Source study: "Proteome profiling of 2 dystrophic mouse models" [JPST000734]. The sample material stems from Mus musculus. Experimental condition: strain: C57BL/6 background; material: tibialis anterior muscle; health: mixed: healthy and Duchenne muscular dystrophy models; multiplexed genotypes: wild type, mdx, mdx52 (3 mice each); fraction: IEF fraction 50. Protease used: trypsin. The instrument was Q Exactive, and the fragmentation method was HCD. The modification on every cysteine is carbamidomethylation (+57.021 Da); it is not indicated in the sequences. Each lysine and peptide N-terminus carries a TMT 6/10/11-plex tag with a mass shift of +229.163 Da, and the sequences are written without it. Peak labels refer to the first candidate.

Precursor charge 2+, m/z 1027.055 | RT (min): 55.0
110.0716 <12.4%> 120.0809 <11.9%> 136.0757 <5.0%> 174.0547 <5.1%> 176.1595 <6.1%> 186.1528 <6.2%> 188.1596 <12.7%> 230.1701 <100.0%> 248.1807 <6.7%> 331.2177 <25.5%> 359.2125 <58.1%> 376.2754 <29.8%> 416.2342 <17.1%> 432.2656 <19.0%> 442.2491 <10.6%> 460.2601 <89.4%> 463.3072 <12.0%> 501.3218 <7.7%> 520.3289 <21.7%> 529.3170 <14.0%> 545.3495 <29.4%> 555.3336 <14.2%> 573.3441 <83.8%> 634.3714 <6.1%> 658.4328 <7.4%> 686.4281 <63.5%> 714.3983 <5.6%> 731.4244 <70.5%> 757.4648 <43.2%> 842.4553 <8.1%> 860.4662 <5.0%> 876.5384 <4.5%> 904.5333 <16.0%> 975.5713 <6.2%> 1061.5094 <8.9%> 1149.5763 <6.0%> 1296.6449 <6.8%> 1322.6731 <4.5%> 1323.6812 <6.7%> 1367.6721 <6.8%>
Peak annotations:
120.08 → F immonium
230.17 → intact tag
331.22 → a1
359.21 → b1
376.28 → y1
432.27 → a2
442.25 → b2-H2O
460.26 → b2
463.31 → y2
520.33 → y3
545.35 → a3
555.33 → b3-H2O
573.34 → b3
634.37 → y4
658.43 → a4
686.43 → b4
714.40 → y5-NH3
731.42 → y5
757.46 → b5
842.46 → y6-H2O
860.47 → y6
876.54 → a6
904.53 → b6
975.57 → b7
1061.51 → y7-NH3
1149.58 → y8
1296.64 → y9
1322.67 → b9
1323.68 → b9+i
1367.67 → y10
Potential peptides: {"ETIIAFAW[Dioxidation]EPNGSK": "highly likely"}
PTMs: dioxidation on W8; Formula: C88[13C]8H147N19[15N]2O28; Explained intensity: 89%; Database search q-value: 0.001; Taxon: Mus musculus; Neutral mass: 2052.095 Da